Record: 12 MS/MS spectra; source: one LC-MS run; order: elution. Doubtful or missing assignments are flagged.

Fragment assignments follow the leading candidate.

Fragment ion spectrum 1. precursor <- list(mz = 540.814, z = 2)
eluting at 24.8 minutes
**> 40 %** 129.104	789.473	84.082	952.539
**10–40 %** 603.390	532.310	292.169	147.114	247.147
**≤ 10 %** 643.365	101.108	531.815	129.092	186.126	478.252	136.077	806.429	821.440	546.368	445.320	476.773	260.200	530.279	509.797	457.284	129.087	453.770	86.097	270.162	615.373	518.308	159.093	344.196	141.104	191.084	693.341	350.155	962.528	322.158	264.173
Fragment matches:
y(1): 147.114
y(2): 260.200
y(3): 445.320
y(4): 546.368
y(5): 603.390
y(6): 789.473
y(7): 952.539
y(7) 2+: 476.773
b(2): 292.169
b(3): 478.252
b(6): 821.440
y(1)-H2O: 129.104
a(1): 101.108
a(2): 264.173
precursor-H2O 2+: 531.815
precursor-NH3 2+: 532.310
internal YW-CO: 322.158
internal GTK(+57.02): 344.196
internal YW: 350.155
internal GTK(+57.02)I: 457.284
internal WGTK(+57.02): 530.279
K-NH3 immonium: 84.082
L/I immonium: 86.097
Y immonium: 136.077
W immonium: 159.093
Best candidate: KYWGTK(+57.02)IK
Estimated confidence: leaning, 75%
Other candidates: nothing close

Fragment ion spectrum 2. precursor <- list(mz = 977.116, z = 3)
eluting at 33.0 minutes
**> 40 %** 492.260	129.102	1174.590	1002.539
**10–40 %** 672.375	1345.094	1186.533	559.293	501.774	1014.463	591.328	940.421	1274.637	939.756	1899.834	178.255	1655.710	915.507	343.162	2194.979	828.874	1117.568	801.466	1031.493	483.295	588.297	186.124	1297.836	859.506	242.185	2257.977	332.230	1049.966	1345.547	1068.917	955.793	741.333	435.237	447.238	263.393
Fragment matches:
y(2): 332.230
y(3): 492.260
y(4): 591.328
y(6): 801.466
y(8): 915.507
y(9): 1002.539
y(9) 2+: 501.774
y(10): 1117.568
y(11): 1174.590
y(13) 2+: 741.333
y(15): 1655.710
y(22): 2257.977
b(2): 242.185
b(5): 559.293
b(6): 672.375
b(10): 1031.493
b(13): 1274.637
y(1)-H2O: 129.102
b(10)-NH3: 1014.463
Best candidate: IKDAMIC(+57.02)AGASGVSSC(+57.02)M(+15.99)GDSGGPLVC(+57.02)K(+57.02)K
Estimated confidence: leaning, 75%
Other candidates: nothing close

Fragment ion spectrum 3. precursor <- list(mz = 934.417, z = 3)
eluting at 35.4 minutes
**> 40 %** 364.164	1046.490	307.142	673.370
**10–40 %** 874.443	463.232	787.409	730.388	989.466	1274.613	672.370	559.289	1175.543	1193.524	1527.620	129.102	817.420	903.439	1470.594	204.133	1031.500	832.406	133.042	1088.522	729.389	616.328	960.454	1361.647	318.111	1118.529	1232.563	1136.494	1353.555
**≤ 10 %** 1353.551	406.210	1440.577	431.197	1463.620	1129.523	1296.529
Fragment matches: -
Best candidate: not identified

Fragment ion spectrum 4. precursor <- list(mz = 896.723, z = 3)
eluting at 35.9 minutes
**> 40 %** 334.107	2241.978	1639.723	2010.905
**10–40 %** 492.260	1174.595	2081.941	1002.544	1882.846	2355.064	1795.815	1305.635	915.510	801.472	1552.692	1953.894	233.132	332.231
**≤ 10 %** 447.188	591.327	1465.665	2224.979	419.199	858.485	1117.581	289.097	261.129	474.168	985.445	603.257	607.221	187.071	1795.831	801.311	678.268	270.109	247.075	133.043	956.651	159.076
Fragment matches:
y(2): 332.231
y(3): 492.260
y(4): 591.327
y(6): 801.472
y(7): 858.485
y(8): 915.510
y(9): 1002.544
y(10): 1117.581
y(11): 1174.595
y(12): 1305.635
y(13): 1465.665
y(14): 1552.692
y(15): 1639.723
y(17): 1795.815
y(18): 1882.846
y(19): 1953.894
y(20): 2010.905
y(21): 2081.941
y(22): 2241.978
y(23): 2355.064
b(2): 187.071
b(3): 334.107
b(4): 447.188
b(5): 607.221
b(6): 678.268
y(22)-NH3: 2224.979
b(3)-CH4SO: 270.109
b(11)-CH4SO: 985.445
a(2): 159.076
a(4): 419.199
internal M(+15.99)I-CO: 233.132
internal M(+15.99)I: 261.129
internal C(+57.02)AG: 289.097
C(cam) immonium: 133.043
Best candidate: DAM(+15.99)IC(+57.02)AGASGVSSC(+57.02)MGDSGGPLVC(+57.02)K(+57.02)K
Estimated confidence: leaning, 70%
Other candidates: DAM(+15.99)IC(+57.02)AGASGVSSC(+57.02)MGDSGGPLVC(+57.02)KK(+57.02) (doubtful, 5%)

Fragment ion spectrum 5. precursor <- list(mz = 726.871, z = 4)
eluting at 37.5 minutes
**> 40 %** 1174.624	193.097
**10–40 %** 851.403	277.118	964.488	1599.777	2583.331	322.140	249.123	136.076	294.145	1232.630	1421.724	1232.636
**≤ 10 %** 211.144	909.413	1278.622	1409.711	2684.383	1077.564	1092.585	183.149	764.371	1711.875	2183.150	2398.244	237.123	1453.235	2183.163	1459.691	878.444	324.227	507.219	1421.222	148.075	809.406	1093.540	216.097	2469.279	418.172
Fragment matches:
y(6): 764.371
y(7): 851.403
y(8): 964.488
y(9): 1077.564
y(10): 1174.624
y(19): 2183.163
y(21): 2398.244
y(22): 2469.279
y(23): 2583.331
y(24): 2684.383
b(2): 322.140
b(4): 507.219
b(12): 1459.691
b(3)-H2O: 418.172
a(1): 193.097
a(2): 294.145
internal LP-CO: 183.149
internal LP: 211.144
internal TN: 216.097
internal LPL: 324.227
Y immonium: 136.076
Best candidate: (+57.02)-YTNANTPDRLQQASLPLLSNTNC(+57.02)KK
Estimated confidence: doubtful, 35%
Other candidates: nothing close

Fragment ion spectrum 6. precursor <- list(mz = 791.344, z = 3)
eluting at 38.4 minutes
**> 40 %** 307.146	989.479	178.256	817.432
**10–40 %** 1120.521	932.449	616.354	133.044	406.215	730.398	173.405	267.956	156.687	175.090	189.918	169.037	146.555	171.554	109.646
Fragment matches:
y(2): 307.146
y(3): 406.215
y(5): 616.354
y(7): 730.398
y(8): 817.432
y(9): 932.449
y(10): 989.479
y(11): 1120.521
a(2): 175.090
C(cam) immonium: 133.044
Best candidate: AMIC(+57.02)AGASGVSSC(+57.02)MGDSGGPLVC(+57.02)K
Estimated confidence: fairly confident, 90%
Other candidates: nothing close
Cleavage: one end was not made by the enzyme; Residues the ladder does not order: A1-C13, P20-L21, C23-K24

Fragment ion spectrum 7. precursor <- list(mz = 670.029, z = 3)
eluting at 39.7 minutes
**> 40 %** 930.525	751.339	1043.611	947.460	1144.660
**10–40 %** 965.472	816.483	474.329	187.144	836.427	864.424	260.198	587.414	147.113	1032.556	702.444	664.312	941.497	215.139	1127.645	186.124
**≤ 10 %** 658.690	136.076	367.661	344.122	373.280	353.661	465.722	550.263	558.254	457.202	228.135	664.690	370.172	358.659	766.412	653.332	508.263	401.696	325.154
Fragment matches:
y(1): 147.113
y(2): 260.198
y(3): 373.280
y(3) 2+: 187.144
y(4): 474.329
y(5): 587.414
y(6): 702.444
y(7): 816.483
y(8): 930.525
y(9): 1043.611
y(10): 1144.660
b(4): 550.263
b(5): 664.312
b(6): 751.339
b(7): 864.424
b(8): 965.472
b(3)-NH3: 370.172
b(6)-NH3 2+: 367.661
b(8)-H2O: 947.460
a(7): 836.427
internal LT: 215.139
internal IN: 228.135
internal NND: 344.122
internal INND: 457.202
Y immonium: 136.076
Best candidate: (+57.02)-NSKYNSLTINNDITLLK
Estimated confidence: tentative, 40%
Other candidates: NSK(+57.02)YNSLTINNDITLLK (doubtful, 30%)

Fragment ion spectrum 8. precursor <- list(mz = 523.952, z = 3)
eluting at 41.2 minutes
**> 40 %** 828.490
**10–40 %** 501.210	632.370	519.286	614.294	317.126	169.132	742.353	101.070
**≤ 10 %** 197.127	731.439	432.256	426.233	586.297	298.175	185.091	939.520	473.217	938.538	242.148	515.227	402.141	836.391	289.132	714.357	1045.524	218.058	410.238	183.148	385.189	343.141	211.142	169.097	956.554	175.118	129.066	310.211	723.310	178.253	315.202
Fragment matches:
y(1): 175.118
y(4): 432.256
y(5): 519.286
y(6): 632.370
y(7): 731.439
y(8): 828.490
y(9): 956.554
b(2): 218.058
b(3): 317.126
b(5): 501.210
b(6): 614.294
b(7): 742.353
y(9)-H2O: 938.538
y(9)-NH3: 939.520
a(3): 289.132
a(5): 473.217
a(6): 586.297
a(7): 714.357
internal PV-CO: 169.132
internal P(+15.99)A: 185.091
internal PV: 197.127
internal IQ: 242.148
internal P(+15.99)AI: 298.175
internal PVL: 310.211
internal AIQP: 410.238
internal P(+15.99)AIQ: 426.233
Q immonium: 101.070
Best candidate: C(+57.02)GVP(+15.99)AIQPVLSGLSR
Estimated confidence: leaning, 75%
Other candidates: nothing close

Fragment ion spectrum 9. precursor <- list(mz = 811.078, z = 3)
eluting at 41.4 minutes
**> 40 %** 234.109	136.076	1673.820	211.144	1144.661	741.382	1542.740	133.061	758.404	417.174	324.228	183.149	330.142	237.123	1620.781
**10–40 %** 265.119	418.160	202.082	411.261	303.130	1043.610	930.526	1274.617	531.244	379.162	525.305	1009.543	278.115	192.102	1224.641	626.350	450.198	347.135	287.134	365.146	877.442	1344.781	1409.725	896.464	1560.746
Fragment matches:
y(1): 133.061
y(2): 234.109
y(7): 758.404
b(2): 265.119
b(3): 379.162
b(4): 450.198
b(11): 1274.617
b(14): 1560.746
b(15): 1673.820
y(3)-H2O: 330.142
y(4)-H2O: 417.174
y(4)-NH3: 418.160
y(5)-NH3: 531.244
y(7)-NH3: 741.382
b(14)-H2O: 1542.740
a(2): 237.123
internal LP-CO: 183.149
internal SN: 202.082
internal LP: 211.144
internal TNA: 287.134
internal SNT: 303.130
internal LPL: 324.228
internal SLPL: 411.261
internal PLLSN: 525.305
internal PLLSNT: 626.350
Y immonium: 136.076
Best candidate: YTNANTPDRLQQASLPLLSNTN
Estimated confidence: fairly confident, 90%
Other candidates: nothing close
Cleavage: one end was not made by the enzyme; Residues the ladder does not order: Y1-T2, N5-Q11, Q12-S14, P16-N20

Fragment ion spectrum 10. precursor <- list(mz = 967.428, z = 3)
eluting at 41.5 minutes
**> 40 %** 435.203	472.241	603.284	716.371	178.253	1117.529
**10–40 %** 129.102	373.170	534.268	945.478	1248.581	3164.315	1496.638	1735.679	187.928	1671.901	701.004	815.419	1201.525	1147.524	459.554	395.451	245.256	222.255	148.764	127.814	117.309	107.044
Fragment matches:
y(3): 435.203
y(4): 534.268
y(9): 945.478
y(11): 1117.529
y(12): 1248.581
b(3): 373.170
b(4): 472.241
b(5): 603.284
b(6): 716.371
b(12)-H2O: 1201.525
a(1): 129.102
Best candidate: (+57.02)-VTDVMIC(+57.02)AGASGVSSC(+57.02)MGDSGGPLVC(+57.02)QK
Estimated confidence: tentative, 40%
Other candidates: nothing close

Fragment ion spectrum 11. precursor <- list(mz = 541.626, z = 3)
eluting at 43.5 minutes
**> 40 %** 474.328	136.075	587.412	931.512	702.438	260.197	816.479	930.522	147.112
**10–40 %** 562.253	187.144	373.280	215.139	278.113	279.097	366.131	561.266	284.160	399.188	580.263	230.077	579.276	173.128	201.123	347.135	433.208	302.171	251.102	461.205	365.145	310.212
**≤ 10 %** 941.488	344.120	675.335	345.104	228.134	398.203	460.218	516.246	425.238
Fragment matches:
y(1): 147.112
y(2): 260.197
y(3): 373.280
y(3) 2+: 187.144
y(4): 474.328
y(5): 587.412
y(6): 702.438
y(7): 816.479
y(8): 931.512
b(2): 278.113
b(3): 365.145
b(5): 579.276
b(3)-H2O: 347.135
b(4)-H2O: 460.218
b(4)-NH3: 461.205
b(5)-H2O: 561.266
b(5)-NH3: 562.253
b(6)-NH3: 675.335
internal SL-CO: 173.128
internal SL: 201.123
internal LT: 215.139
internal N(+0.98)N: 230.077
internal SLT-H2O: 284.160
internal SLT: 302.171
internal N(+0.98)ND: 345.104
Y immonium: 136.075
Best candidate: YNSLTIN(+0.98)NDITLLK
Estimated confidence: leaning, 75%
Other candidates: YN(+0.98)SLTINNDITLLK (doubtful, 5%); YNSLTINN(+0.98)DITLLK (doubtful, 5%)

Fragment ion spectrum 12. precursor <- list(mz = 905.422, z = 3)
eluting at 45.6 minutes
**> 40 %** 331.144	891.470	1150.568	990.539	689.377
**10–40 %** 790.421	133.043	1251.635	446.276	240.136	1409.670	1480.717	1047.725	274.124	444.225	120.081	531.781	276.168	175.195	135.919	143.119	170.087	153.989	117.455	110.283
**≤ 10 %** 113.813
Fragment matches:
y(2): 276.168
y(4): 446.276
y(6): 689.377
y(7): 790.421
y(8): 891.470
y(9): 990.539
y(10): 1150.568
y(11): 1251.635
y(13): 1409.670
y(14): 1480.717
b(3): 331.144
b(4): 444.225
a(2): 143.119
internal C(+57.02)L: 274.124
F immonium: 120.081
C(cam) immonium: 133.043
Best candidate: AVC(+57.02)LPSASDDFAAGTTC(+57.02)VTTGWGLTR
Estimated confidence: fairly confident, 90%
Other candidates: nothing close
Cleavage: one end was not made by the enzyme; Residues the ladder does not order: A1-C3, P5-A12, G14-T15, G21-W22, G23-L24, T25-R26

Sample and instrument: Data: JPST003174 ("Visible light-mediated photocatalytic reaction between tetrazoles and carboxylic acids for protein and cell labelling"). Proteins were cut into peptides with trypsin. The peptide ions were fragmented by HCD.